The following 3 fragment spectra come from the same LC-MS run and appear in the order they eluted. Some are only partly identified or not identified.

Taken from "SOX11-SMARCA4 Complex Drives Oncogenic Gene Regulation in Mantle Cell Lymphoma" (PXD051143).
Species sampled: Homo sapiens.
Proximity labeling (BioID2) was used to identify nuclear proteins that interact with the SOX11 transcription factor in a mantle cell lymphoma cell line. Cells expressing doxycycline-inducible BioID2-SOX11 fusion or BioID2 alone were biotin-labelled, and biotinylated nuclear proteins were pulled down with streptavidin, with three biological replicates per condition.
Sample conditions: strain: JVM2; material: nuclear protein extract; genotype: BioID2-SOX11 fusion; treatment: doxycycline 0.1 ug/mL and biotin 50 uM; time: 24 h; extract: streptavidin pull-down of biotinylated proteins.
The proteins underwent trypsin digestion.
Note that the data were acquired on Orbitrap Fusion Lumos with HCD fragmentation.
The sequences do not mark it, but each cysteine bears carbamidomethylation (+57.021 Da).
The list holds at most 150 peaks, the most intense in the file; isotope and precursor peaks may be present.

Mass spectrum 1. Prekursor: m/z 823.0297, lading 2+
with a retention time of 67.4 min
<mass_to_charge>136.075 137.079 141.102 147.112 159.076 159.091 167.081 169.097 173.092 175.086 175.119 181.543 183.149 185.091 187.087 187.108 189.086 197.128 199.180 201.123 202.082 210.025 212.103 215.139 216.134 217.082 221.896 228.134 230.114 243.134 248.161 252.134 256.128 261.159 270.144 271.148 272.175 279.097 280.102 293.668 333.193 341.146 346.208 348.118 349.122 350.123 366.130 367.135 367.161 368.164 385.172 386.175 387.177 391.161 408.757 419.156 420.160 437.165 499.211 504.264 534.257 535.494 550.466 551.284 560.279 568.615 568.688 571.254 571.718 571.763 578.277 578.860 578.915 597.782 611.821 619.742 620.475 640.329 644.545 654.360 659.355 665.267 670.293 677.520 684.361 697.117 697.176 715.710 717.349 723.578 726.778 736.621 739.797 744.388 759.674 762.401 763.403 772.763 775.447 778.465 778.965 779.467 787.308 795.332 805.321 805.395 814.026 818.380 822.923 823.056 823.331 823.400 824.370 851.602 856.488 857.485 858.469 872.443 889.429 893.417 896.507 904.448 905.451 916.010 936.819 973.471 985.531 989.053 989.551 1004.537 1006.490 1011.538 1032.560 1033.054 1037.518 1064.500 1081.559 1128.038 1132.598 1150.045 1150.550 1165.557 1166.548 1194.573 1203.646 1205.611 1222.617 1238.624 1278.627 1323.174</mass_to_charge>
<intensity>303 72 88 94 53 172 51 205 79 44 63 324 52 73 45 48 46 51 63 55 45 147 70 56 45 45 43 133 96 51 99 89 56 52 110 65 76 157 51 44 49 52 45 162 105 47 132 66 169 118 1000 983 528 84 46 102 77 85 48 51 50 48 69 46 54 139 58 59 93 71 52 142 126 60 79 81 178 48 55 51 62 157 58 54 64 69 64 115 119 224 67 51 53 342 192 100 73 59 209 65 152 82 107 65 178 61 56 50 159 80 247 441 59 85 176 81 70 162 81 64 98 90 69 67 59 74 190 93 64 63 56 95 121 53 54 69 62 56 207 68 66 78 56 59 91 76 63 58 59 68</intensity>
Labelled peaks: nothing assigned
Best hit: not identified
Precursor neutral mass: 1644.045 Da

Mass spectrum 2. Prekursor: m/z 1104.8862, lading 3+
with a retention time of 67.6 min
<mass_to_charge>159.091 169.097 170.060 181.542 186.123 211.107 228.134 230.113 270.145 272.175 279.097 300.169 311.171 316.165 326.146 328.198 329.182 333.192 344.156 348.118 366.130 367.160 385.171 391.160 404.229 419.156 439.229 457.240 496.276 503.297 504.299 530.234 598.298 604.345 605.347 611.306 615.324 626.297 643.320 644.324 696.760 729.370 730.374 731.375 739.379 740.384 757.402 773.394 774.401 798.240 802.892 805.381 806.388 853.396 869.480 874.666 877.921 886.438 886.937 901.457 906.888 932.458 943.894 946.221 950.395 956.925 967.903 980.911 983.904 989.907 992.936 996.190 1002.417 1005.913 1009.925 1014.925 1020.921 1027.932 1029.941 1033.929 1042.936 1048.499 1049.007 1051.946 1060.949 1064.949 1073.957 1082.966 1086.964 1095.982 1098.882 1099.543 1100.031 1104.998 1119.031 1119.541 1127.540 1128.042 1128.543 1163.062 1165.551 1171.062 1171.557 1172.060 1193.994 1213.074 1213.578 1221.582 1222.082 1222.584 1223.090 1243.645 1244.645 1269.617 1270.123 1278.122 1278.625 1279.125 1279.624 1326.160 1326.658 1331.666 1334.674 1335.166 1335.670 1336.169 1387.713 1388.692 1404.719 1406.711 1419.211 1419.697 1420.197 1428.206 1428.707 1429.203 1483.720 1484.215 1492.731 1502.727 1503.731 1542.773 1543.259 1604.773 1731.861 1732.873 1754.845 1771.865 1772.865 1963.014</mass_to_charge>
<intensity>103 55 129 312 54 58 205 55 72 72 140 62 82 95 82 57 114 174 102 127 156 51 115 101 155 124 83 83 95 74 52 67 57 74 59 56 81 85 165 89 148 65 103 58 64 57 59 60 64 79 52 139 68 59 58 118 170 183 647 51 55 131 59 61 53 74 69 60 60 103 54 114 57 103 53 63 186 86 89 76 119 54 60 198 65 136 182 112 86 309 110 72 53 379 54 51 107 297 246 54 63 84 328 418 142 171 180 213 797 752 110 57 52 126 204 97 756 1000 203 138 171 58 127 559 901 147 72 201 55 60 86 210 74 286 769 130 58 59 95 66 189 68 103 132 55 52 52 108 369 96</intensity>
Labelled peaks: nothing assigned
Best hit: no reliable match
Precursor neutral mass: 3311.637 Da

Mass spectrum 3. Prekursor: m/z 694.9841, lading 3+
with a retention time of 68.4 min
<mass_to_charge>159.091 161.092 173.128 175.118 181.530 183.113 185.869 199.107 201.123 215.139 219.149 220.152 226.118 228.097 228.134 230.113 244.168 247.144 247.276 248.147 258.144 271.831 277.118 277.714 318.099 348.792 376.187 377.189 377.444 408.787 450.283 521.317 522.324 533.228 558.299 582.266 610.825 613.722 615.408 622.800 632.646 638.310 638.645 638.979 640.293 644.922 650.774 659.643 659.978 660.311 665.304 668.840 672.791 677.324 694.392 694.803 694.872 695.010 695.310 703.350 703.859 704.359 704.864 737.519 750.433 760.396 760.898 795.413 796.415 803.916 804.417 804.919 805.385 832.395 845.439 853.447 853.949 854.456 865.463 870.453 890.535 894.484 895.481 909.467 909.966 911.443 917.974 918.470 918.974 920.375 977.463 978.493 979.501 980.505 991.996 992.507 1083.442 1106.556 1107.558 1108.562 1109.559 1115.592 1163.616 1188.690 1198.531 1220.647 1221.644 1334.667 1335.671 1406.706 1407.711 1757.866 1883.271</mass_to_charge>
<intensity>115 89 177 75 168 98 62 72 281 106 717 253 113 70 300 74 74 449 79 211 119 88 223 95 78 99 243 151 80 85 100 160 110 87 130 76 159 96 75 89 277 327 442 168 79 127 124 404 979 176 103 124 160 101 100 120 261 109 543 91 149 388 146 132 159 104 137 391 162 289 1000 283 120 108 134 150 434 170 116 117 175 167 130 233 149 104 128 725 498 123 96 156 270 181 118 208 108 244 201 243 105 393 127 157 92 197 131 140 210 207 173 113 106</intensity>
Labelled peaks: nothing assigned
Best hit: no confident match
Precursor neutral mass: 2081.930 Da